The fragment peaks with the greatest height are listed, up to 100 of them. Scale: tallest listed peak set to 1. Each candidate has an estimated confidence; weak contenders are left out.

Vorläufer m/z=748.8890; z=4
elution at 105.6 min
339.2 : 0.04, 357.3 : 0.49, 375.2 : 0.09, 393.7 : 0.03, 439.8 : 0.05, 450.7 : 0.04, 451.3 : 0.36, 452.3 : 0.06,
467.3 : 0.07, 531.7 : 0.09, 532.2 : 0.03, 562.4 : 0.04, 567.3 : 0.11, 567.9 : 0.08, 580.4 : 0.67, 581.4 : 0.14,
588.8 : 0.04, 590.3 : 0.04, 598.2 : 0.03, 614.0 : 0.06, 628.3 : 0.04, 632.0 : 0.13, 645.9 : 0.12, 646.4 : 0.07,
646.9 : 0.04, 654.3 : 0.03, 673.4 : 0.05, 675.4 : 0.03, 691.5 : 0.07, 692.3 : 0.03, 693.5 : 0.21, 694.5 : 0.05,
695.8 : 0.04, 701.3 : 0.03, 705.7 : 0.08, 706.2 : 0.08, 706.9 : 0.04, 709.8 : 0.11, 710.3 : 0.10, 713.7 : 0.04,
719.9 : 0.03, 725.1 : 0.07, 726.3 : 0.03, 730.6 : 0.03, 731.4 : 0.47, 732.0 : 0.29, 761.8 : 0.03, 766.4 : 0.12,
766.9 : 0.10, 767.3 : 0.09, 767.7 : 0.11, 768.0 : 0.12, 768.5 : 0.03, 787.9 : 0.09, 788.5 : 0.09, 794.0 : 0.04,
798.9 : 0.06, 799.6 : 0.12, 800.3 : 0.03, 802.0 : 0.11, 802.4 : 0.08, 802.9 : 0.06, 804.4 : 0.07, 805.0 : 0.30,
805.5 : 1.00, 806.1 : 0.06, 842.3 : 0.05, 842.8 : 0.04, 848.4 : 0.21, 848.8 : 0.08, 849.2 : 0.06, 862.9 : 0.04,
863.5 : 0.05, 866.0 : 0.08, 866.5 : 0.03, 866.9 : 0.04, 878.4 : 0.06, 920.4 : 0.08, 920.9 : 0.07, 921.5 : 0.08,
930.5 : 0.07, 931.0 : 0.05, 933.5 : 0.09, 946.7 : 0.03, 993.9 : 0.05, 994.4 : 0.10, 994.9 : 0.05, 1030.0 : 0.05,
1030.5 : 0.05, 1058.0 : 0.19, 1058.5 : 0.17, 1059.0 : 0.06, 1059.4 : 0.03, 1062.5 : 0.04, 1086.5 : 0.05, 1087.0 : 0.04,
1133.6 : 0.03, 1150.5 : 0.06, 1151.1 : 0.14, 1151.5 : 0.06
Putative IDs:
1. (+304.21)-GDITLEEAEQALQDFQGQLEK(+304.21) + a sodium ion in place of a proton (+21.982 Da) (site open) | 0.90
Fragment ions: 580.4 y2 | 731.4 b11^2 | 451.3 y1 | 693.5 y3 | 1058.0 b16^2 | 581.4 y2 M+1 | 632.0 b9^2 | 766.4 y10^2 | 645.9 y8^2 | 802.0 y11^2 | 709.8 y9^2 | 994.4 b15^2 | 787.9 b12^2 | 933.5 b6 | 691.5 b4 | 452.3 y1 M+1 | 878.4 y5 | 694.5 y3 M+1 | 1062.5 b7 | 590.3 b3 | 692.3 b4 M+1 | 1133.6 b8

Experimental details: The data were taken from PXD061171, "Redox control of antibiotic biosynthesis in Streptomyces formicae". The sample under study is from Streptomyces formicae. Conditions of this sample: material: whole-cell biomass; medium: SFM agar; time: 5 days growth. The peptides come from proteins digested with trypsin. Mass spectrometer Orbitrap Eclipse, fragmentation CID. MS2 resolution: low (0.5 m/z tolerance).